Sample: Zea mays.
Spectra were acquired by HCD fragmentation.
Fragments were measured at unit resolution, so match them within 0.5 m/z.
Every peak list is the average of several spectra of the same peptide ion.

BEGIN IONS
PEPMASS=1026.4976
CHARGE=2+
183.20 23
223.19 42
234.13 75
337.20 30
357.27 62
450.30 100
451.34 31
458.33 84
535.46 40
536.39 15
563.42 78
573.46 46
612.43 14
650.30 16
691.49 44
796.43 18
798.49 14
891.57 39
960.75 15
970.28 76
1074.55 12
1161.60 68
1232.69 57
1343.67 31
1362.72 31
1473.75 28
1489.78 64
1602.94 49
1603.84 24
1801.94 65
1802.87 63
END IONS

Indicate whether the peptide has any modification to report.
No, none to report.

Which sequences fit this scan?
IHAQIQEASQEEDDTPLK [99%]

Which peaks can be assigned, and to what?
y3 357.27, y4 458.33, y5 573.46, y9 1074.55, y10 1161.60, y11 1232.69, y13 1489.78, y14 1602.94, y16 1801.94, y17^2 970.28, b4 450.30, b5 563.42, b6 691.49, b8 891.57, a2 223.19, a5 535.46, b4 13C 451.34, y14 13C 1603.84, y16 13C 1802.87